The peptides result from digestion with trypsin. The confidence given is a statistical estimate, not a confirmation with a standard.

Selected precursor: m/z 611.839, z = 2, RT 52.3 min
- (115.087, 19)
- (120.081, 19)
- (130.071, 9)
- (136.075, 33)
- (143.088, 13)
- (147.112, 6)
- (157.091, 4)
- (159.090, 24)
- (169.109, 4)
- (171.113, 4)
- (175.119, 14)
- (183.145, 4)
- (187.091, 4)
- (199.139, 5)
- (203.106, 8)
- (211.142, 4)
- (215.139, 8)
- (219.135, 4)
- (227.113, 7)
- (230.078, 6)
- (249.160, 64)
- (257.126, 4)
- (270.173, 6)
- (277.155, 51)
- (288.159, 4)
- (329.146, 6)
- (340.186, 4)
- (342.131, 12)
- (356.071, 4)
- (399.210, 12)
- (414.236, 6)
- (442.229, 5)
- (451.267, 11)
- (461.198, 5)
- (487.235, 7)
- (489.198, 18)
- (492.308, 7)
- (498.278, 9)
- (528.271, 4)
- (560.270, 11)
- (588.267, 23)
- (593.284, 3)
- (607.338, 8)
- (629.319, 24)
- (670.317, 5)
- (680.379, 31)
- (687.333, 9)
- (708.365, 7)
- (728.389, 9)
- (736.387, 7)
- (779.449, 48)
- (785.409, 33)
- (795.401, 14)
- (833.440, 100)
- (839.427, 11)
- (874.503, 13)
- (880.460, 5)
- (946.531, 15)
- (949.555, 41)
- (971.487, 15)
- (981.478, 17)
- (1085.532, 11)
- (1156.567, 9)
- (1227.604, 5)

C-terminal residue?
K (lysine).

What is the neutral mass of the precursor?
Result 1221.663 Da; calc: (m/z − 1.00728) × 2.

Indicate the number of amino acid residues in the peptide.
Residues: 10.

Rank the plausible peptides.
YLIPEDFVVK (0.99)

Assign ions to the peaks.
mz,ion
833.440,y7
249.160,a2
277.155,b2
136.075,Y immonium
588.267,internal PEDFV
120.081,F immonium
489.198,internal PEDF
946.531,y8
342.131,internal PED
687.333,internal PEDFVV
607.338,y5
736.387,y6
147.112,y1
340.186,internal IPE

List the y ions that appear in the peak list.
y1, y5, y6, y7 and y8.

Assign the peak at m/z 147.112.
m/z 147.112 is assigned as y1, that is, the last residue (K), charge 1+.